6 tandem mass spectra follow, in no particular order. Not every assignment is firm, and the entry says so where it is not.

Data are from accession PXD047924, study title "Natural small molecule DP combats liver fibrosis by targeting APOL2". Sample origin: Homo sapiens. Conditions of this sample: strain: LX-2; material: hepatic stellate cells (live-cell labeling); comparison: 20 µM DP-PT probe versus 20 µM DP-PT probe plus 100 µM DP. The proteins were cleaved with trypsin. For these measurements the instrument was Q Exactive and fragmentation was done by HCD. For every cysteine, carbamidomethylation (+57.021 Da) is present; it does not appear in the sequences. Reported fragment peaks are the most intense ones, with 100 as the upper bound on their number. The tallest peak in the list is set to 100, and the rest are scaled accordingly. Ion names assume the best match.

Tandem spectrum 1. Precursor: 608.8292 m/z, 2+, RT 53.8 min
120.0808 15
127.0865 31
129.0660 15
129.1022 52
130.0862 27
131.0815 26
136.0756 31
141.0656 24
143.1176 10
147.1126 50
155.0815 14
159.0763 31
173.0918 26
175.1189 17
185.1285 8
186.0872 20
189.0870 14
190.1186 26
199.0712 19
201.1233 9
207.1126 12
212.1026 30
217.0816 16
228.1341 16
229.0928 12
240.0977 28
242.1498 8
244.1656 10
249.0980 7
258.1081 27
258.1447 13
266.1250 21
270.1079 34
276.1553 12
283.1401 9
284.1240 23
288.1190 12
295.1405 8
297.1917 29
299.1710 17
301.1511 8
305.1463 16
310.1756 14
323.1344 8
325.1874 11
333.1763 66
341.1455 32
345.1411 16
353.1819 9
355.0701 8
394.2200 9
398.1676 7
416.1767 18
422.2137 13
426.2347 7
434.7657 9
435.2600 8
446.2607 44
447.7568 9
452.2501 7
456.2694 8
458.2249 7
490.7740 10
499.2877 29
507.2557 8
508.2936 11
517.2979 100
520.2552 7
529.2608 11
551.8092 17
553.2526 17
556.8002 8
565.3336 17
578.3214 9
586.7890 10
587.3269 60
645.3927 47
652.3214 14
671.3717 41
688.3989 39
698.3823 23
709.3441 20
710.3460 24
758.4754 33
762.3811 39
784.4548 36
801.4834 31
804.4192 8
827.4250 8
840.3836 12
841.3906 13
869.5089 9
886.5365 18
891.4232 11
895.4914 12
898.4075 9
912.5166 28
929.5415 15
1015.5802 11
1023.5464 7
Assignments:
y1+: 147.1126
y2+: 276.1553
y3+: 333.1763
y4+: 446.2607
y5+: 517.2979
y6+: 688.3989
y7+: 801.4834
y8+: 929.5415
b2+: 159.0763
b3+: 288.1190
b4+: 416.1767
b5+: 529.2608
y1-H2O+: 129.1022
y1-NH3+: 130.0862
y2-H2O+: 258.1447
y5-H2O+: 499.2877
y6-NH3+: 671.3717
y7-NH3+: 784.4548
y8-NH3+: 912.5166
y8-H2O++: 456.2694
b2-H2O+: 141.0656
b3-H2O+: 270.1079
b4-H2O+: 398.1676
a2+: 131.0815
internal ALG: 242.1498
internal SEQ: 345.1411
internal SEQL: 458.2249
Best hit: ASEQLK[+43.0058]ALGEK [90%]
Modifications: carbamylation on K6; Elemental formula: C51H89N15O19; Calculated mass: 1215.6459 Da; Cleavages seen: 9 of 10; Protein match: Apolipoprotein A-I (APOA1, P15497); Position in protein: 218-228

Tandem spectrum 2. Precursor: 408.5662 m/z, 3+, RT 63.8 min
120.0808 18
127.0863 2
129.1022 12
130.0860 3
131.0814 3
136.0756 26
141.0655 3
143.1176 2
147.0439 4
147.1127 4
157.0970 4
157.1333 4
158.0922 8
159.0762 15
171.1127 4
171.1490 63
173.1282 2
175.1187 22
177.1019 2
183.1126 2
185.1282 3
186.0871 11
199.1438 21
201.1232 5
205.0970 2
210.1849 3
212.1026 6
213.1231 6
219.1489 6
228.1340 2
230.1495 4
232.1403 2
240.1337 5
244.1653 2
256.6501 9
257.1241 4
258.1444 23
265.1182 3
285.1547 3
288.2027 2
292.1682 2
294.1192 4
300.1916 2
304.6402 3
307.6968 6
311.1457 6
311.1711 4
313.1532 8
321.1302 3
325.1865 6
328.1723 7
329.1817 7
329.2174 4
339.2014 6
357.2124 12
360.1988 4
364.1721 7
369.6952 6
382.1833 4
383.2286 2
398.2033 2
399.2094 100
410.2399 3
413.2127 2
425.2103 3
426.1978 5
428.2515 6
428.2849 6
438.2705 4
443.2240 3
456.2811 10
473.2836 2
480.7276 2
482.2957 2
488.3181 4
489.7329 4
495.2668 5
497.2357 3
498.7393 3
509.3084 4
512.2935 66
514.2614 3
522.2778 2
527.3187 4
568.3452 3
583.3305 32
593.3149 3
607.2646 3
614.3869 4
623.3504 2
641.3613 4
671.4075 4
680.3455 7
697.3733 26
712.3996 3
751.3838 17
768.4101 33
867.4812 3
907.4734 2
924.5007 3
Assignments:
y1+: 175.1187
y2+: 328.1723
y3+: 399.2094
y4+: 512.2935
y4++: 256.6501
y5+: 583.3305
y5++: 292.1682
y6+: 697.3733
y7+: 768.4101
y8+: 867.4812
y9+: 924.5007
b2+: 199.1438
b3+: 300.1916
b4+: 357.2124
b5+: 456.2811
b6+: 527.3187
b7+: 641.3613
b8+: 712.3996
y1-NH3+: 158.0922
y2-NH3+: 311.1457
y3-NH3+: 382.1833
y4-NH3+: 495.2668
y6-NH3+: 680.3455
y7-NH3+: 751.3838
y9-NH3+: 907.4734
b4-H2O+: 339.2014
b5-H2O+: 438.2705
b6-H2O+: 509.3084
b7-H2O+: 623.3504
a2+: 171.1490
a4+: 329.2174
a5+: 428.2849
internal GV-CO: 129.1022
internal TG-CO: 131.0814
internal TG-H2O: 141.0655
internal VA-CO: 143.1176
internal GV: 157.0970
internal AL-CO: 157.1333
internal TG: 159.0762
internal VA: 171.1127
internal VT-CO: 173.1282
internal VT-H2O: 183.1126
internal AL: 185.1282
internal AN: 186.0871
internal VT: 201.1232
internal GVA: 228.1340
internal VTG-H2O: 240.1337
internal ANA: 257.1241
internal VTG: 258.1444
internal VAN: 285.1547
internal TGVA: 329.1817
Best hit: VVTGVANALAH[+15.9949]R [90%]
Modifications: oxidation on H11; Elemental formula: C52H90N18O16; Calculated mass: 1222.6782 Da; Cleavages seen: 10 of 11; Protein match: Hemoglobin fetal subunit beta (P02081); Position in protein: 132-143

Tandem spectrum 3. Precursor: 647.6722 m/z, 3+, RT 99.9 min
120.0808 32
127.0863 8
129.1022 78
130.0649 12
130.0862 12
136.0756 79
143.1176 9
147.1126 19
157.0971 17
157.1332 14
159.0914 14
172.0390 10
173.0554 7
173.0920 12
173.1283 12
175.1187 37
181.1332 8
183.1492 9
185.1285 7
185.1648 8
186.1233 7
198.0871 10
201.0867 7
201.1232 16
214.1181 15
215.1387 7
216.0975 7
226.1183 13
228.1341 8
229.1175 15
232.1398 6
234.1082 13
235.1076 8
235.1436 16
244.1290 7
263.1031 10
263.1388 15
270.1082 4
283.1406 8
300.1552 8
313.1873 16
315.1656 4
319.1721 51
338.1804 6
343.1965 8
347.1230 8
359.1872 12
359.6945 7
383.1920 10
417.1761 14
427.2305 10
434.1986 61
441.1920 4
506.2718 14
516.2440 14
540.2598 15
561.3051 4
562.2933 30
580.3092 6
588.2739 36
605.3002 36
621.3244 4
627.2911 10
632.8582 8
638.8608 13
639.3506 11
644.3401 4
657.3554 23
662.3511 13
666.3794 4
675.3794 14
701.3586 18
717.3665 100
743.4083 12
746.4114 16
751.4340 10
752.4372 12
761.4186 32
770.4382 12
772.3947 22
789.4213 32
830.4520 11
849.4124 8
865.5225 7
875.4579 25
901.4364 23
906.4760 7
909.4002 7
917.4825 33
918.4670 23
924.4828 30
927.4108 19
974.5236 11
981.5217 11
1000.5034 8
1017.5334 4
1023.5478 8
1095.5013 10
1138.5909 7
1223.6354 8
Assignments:
y1+: 175.1187
y2+: 232.1398
y3+: 319.1721
y4+: 434.1986
y5+: 605.3002
y6++: 359.6945
y7+: 789.4213
y8+: 918.4670
y9+: 1017.5334
b3+: 343.1965
b5+: 561.3051
b6+: 662.3511
b7+: 761.4186
b8+: 924.4828
b9+: 1023.5478
b11+: 1223.6354
y4-NH3+: 417.1761
y5-NH3+: 588.2739
y6-NH3+: 701.3586
y7-NH3+: 772.3947
y8-NH3+: 901.4364
y9-NH3+: 1000.5034
y13-H2O++: 717.3665
b6-H2O+: 644.3401
b7-H2O+: 743.4083
b8-H2O+: 906.4760
internal AI-CO: 157.1332
internal AT: 173.0920
internal TV-CO: 173.1283
internal AI: 185.1285
internal EA: 201.0867
internal TV: 201.1232
internal VE: 229.1175
internal DF-CO: 235.1076
internal VY-CO: 235.1436
internal KD: 244.1290
internal DF: 263.1031
internal VY: 263.1388
internal VEA: 300.1552
imm. F: 120.0808
imm. Y: 136.0756
Best hit: VKDFATVYVEAIK[+43.0058]DSGR [90%]
Modifications: carbamylation on K13; Elemental formula: C86H137N23O28; Calculated mass: 1940.0003 Da; Cleavages seen: 13 of 16; Protein match: Apolipoprotein A-I (APOA1, P15497); Position in protein: 34-50

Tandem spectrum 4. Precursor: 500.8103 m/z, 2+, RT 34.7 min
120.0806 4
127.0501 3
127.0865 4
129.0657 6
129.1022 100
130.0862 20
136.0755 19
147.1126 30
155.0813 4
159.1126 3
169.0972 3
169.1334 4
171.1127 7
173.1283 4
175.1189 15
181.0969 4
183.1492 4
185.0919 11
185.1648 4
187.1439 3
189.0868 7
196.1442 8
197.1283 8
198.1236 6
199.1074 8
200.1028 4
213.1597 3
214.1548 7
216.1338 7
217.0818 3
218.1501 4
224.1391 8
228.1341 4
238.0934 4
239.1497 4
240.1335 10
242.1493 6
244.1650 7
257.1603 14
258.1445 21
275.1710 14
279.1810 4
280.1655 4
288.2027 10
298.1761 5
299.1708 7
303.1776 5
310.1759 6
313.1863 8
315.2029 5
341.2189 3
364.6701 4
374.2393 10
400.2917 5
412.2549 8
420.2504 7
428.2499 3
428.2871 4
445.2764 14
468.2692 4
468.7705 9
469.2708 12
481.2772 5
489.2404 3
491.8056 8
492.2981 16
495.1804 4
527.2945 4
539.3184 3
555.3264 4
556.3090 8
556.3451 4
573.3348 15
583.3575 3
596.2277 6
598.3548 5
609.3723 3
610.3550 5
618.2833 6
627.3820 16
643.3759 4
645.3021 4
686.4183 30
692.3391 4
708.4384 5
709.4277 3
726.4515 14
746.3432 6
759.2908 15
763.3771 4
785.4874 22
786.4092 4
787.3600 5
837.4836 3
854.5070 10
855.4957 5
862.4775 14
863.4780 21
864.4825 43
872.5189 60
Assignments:
y1+: 147.1126
y2+: 275.1710
y3+: 374.2393
y4+: 445.2764
y5+: 573.3348
y6+: 686.4183
y7+: 785.4874
y8+: 872.5189
b2+: 216.1338
b3+: 315.2029
b4+: 428.2871
b5+: 556.3451
b6+: 627.3820
b7+: 726.4515
b8+: 854.5070
y1-H2O+: 129.1022
y1-NH3+: 130.0862
y2-H2O+: 257.1603
y2-NH3+: 258.1445
y4-NH3+: 428.2499
y5-NH3+: 556.3090
y8-NH3+: 855.4957
b2-H2O+: 198.1236
b2-NH3+: 199.1074
b3-NH3+: 298.1761
b5-NH3+: 539.3184
b6-H2O+: 609.3723
b6-NH3+: 610.3550
b7-H2O+: 708.4384
b7-NH3+: 709.4277
b8-NH3+: 837.4836
a4+: 400.2917
parent-H2O++: 491.8056
parent-NH3++: 492.2981
internal AV: 171.1127
internal VI-CO: 185.1648
internal QA: 200.1028
internal VI: 213.1597
internal IQ-CO: 214.1548
internal VQ: 228.1341
internal IQ: 242.1493
internal QAV: 299.1708
internal IQA: 313.1863
internal VIQ: 341.2189
internal VIQA: 412.2549
Best hit: KSVIQAVQK [75%] or KSVLQAVQK [20%]
The I/L forms fit the peaks equally well.

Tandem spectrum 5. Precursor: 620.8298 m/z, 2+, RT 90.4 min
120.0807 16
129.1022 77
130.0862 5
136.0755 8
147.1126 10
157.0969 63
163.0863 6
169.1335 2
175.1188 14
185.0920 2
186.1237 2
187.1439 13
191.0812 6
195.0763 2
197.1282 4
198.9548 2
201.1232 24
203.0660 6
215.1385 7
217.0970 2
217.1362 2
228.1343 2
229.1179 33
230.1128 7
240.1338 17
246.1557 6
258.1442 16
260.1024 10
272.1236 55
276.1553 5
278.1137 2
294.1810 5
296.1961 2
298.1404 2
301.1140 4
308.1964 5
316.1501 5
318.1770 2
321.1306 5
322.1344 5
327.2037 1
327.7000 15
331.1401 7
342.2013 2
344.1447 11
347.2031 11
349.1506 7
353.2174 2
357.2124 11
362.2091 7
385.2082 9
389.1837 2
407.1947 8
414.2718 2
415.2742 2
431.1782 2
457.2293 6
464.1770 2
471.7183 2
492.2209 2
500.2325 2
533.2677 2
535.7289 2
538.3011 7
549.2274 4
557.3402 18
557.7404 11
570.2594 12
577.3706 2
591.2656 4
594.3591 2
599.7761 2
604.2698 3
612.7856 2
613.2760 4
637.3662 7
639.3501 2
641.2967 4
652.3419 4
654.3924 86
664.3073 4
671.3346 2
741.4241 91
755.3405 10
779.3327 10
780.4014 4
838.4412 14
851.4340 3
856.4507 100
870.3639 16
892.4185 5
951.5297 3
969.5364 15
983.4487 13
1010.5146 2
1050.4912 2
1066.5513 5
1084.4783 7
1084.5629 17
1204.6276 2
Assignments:
y1+: 175.1188
y2+: 246.1557
y3+: 347.2031
y5+: 557.3402
y6+: 654.3924
y6++: 327.7000
y7+: 741.4241
y8+: 856.4507
y9+: 969.5364
y10+: 1084.5629
b1+: 157.0969
b2+: 272.1236
b3+: 385.2082
b4+: 500.2325
y6-NH3+: 637.3662
y7-H2O++: 362.2091
y8-H2O+: 838.4412
y9-H2O+: 951.5297
a1+: 129.1022
a3+: 357.2124
internal SP: 185.0920
internal IT-CO: 187.1439
internal IT-H2O: 197.1282
internal DI-CO: 201.1232
internal DS: 203.0660
internal IT: 215.1385
internal DI: 229.1179
internal IDS-H2O: 298.1404
internal PPI: 308.1964
internal IDS: 316.1501
internal DID: 344.1447
internal DIDS: 431.1782
Best hit: [+43.0058]-LDIDSPPITAR [85%] or another sequence or form [15%]
Modifications: carbamylation on the N-terminus; Elemental formula: C53H89N15O19; Calculated mass: 1239.6459 Da; Cleavages seen: 9 of 10; Protein match: Pyruvate kinase PKM (PKM, P14618); Position in protein: 33-43

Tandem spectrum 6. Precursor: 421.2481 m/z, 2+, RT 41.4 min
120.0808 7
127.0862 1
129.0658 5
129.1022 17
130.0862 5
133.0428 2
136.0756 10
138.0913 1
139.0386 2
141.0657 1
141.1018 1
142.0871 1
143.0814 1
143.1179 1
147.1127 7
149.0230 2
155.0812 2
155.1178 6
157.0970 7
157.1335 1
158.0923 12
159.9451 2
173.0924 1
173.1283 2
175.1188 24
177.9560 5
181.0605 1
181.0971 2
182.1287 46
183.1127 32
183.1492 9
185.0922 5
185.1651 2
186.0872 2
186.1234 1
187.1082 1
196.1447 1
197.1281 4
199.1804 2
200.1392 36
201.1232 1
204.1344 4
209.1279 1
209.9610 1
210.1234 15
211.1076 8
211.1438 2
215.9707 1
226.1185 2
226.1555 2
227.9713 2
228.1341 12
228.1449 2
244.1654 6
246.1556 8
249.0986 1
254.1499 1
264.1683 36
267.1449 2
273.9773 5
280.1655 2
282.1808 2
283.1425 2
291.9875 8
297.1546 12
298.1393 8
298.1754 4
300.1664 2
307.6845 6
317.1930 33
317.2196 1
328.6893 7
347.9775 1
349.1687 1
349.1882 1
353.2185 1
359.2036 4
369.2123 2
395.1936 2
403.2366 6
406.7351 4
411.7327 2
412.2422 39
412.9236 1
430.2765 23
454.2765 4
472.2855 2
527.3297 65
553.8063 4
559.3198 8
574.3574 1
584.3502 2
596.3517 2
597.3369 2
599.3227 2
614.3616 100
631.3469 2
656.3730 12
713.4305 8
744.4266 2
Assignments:
y1+: 175.1188
y2+: 246.1556
y3+: 317.1930
y4+: 430.2765
y5+: 527.3297
y5++: 264.1683
y6+: 614.3616
y6++: 307.6845
y7+: 713.4305
b2+: 228.1341
y1-NH3+: 158.0923
y2-H2O+: 228.1449
y3-NH3+: 300.1664
y6-NH3+: 597.3369
b2-H2O+: 210.1234
b2-NH3+: 211.1076
b3-H2O+: 297.1546
b3-NH3+: 298.1393
b4-NH3+: 395.1936
a2+: 200.1392
parent-H2O++: 412.2422
internal AA: 143.0814
internal SP-CO: 157.0970
internal PL-CO: 183.1492
internal SP: 185.0922
internal VS: 187.1082
internal PL: 211.1438
internal SPL-H2O: 280.1655
internal PLA: 282.1808
internal SPL: 298.1754
internal PLAA: 353.2185
internal SPLA: 369.2123
Best hit: QVSPLAAR [99%]
Modifications: none; Elemental formula: C36H64N12O11; Calculated mass: 840.4818 Da; Cleavages seen: 7 of 7; Protein match: Translocator protein (TSPO, P30536); Position in protein: 128-135; Specificity: one end was not made by the enzyme